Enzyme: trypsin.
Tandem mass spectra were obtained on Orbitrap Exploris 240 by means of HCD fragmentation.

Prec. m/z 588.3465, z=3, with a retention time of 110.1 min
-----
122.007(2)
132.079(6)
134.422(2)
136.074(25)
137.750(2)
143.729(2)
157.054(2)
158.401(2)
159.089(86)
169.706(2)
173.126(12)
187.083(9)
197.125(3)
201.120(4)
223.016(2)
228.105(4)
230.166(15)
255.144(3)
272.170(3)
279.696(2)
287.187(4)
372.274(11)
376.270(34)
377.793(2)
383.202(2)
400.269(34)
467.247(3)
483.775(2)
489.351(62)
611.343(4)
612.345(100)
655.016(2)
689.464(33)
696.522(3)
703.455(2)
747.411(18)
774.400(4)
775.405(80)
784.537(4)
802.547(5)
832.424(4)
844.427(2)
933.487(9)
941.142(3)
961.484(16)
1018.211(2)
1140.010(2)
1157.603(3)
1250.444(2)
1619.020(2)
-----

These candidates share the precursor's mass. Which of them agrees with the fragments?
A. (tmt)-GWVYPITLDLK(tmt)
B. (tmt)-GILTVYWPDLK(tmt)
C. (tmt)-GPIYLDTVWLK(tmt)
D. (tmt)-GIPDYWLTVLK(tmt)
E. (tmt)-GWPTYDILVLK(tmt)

D fits best. Matches among the b and y ions: 3 for A, 4 for B, 3 for C, 9 for D and 3 for E.

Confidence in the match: near certain
Peak assignments:
136.07: imm Y
159.09: imm W
173.13: int. TV-CO
201.12: int. TV
230.17: cleaved tag
287.19: b1
372.27: a2
376.27: y1
400.27: b2
489.35: y2
612.35: b4
689.46: y4
747.41: a5
775.41: b5
784.54: y5-H2O
802.55: y5
933.49: a6
961.48: b6
1157.60: b8-H2O